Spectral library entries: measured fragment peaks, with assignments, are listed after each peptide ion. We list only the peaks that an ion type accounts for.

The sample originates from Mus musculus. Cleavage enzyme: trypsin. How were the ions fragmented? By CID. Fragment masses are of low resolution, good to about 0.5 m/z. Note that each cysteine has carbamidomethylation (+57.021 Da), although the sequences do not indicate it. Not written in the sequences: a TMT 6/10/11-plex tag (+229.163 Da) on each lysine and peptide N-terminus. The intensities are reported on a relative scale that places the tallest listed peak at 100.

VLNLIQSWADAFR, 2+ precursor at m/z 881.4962
301.25;10 (a1)
329.24;21 (b1)
376.17;5 (y3-17)
393.14;60 (y3)
442.27;19 (b2)
508.21;6 (y4)
556.31;30 (b3)
557.31;5 (b3 M+1)
579.20;10 (y5)
641.24;8 (a4)
669.51;53 (b4)
765.19;15 (y6)
782.41;93 (b5)
852.14;28 (y7)
872.71;86 (precursor-18(2+))
910.53;40 (b6)
980.39;41 (y8)
997.47;20 (b7)
1093.52;47 (y9)
1165.54;9 (b8-18)
1183.71;8 (b8)
1206.46;19 (y10)
1254.62;12 (b9)
1320.53;37 (y11)
1321.54;10 (y11 M+1)
1369.78;100 (b10)
1433.58;56 (y12)
1434.57;18 (y12 M+1)
1440.65;9 (b11)
1587.69;10 (b12)
1588.59;4 (b12 M+1)
Match confidence: very high, 99%

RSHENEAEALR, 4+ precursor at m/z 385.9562
288.31;12 (y2)
328.35;43 (b6(3+))
359.50;100 (y3)
488.43;89 (y4)
491.85;90 (b6(2+))
527.37;52 (b7(2+))
Match confidence: very high, 99%

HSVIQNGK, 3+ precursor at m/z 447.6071
274.26;3 (y3(2+))
333.81;18 (b4(2+))
338.29;15 (y4(2+))
376.26;5 (y1)
394.88;21 (y5(2+))
397.90;63 (b5(2+))
433.28;22 (y2)
434.24;4 (y2 M+1)
436.22;8 (b2-18)
441.97;100 (precursor-18(3+))
454.97;14 (b6(2+))
483.37;8 (b7(2+))
547.33;38 (y3)
548.33;4 (y3 M+1)
553.26;26 (b3)
554.31;4 (b3 M+1)
666.31;24 (b4)
667.32;4 (b4 M+1)
675.50;8 (y4)
794.48;4 (b5)
Match confidence: very high, 99%